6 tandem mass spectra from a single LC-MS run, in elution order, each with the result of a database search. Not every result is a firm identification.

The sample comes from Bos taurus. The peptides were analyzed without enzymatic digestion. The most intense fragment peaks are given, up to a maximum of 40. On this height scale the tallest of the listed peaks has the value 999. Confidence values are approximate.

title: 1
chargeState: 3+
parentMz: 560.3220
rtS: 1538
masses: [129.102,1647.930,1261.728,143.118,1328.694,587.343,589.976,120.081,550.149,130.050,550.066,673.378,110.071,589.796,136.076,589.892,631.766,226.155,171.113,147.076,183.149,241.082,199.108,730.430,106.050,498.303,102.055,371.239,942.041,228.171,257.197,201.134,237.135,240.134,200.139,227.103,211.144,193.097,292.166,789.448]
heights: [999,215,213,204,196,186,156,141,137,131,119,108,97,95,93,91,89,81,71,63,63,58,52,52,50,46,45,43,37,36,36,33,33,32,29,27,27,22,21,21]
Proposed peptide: no reliable match

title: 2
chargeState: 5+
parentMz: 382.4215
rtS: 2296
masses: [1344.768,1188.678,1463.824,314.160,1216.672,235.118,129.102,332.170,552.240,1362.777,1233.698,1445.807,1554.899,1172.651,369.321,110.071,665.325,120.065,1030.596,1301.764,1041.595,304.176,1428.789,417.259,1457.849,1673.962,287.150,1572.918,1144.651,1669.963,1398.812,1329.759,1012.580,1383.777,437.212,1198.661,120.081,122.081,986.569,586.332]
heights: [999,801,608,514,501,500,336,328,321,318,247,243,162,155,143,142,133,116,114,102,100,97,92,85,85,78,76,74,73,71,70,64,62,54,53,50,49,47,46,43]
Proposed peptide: HPPIFRPMKRITWKT 75%
What each peak is: 1463.824 (y11), 314.160 (b3-H2O), 235.118 (b2), 332.170 (b3), 1445.807 (y11-H2O), 110.071 (Imm-H), 120.065 (y1), 304.176 (a3), 417.259 (int IFR), 1673.962 (y13), 120.081 (Imm-F)

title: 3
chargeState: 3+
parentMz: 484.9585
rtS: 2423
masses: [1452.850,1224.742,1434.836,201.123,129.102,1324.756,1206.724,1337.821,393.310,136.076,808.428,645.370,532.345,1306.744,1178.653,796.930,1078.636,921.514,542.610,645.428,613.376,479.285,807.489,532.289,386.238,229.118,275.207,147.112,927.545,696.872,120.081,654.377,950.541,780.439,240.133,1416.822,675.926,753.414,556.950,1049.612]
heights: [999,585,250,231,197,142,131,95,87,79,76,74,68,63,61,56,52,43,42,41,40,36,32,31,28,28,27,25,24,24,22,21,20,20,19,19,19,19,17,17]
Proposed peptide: DIFRIYIKEKK 99%
Error: +2.5 ppm
Order not fixed by the main ion series: F3-R4
What each peak is: 1452.850 (precursor), 1224.742 (y9), 201.123 (a2), 129.102 (y1-H2O), 1206.724 (y9-H2O), 1337.821 (y10), 136.076 (Imm-Y), 808.428 (b6), 645.370 (b5), 532.345 (y4), 1306.744 (b10), 1178.653 (b9), 921.514 (b7), 645.428 (y5), 479.285 (precursor-NH3(3+)), 532.289 (b4), 386.238 (y3-H2O), 229.118 (b2), 275.207 (y2), 147.112 (y1), 120.081 (Imm-F), 780.439 (a6), 1049.612 (b8)

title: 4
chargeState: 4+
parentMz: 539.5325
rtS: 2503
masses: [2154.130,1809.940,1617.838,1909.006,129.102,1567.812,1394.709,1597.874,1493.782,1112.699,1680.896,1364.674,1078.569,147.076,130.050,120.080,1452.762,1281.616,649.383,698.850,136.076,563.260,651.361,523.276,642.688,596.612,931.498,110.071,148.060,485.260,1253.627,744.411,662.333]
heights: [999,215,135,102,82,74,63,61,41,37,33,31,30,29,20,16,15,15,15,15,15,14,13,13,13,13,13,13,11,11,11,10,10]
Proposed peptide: PKYREWHHFLVVNMKGN 90%
Error: +2.9 ppm
Order not fixed by the main ion series: P1-F9, N13-N17
What each peak is: 1394.709 (b10), 1493.782 (b11), 120.080 (Imm-F), 1281.616 (b9), 136.076 (Imm-Y), 563.260 (y5), 110.071 (Imm-H), 1253.627 (a9), 662.333 (y6)

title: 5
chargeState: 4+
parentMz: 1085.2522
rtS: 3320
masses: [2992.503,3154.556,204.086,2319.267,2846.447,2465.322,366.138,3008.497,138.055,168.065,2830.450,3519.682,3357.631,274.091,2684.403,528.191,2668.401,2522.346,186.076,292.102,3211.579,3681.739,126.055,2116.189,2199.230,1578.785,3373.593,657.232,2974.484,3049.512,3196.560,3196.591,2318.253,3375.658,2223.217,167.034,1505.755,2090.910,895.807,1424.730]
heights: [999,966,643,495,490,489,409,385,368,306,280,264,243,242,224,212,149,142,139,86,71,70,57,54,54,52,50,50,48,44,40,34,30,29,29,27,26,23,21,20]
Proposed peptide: none found

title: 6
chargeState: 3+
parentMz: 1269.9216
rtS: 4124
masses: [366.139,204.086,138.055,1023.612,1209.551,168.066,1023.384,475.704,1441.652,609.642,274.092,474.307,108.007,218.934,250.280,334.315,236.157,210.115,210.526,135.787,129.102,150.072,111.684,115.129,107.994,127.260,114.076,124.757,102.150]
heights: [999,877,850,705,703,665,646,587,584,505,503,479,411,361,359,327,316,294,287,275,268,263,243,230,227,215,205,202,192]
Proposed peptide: no reliable match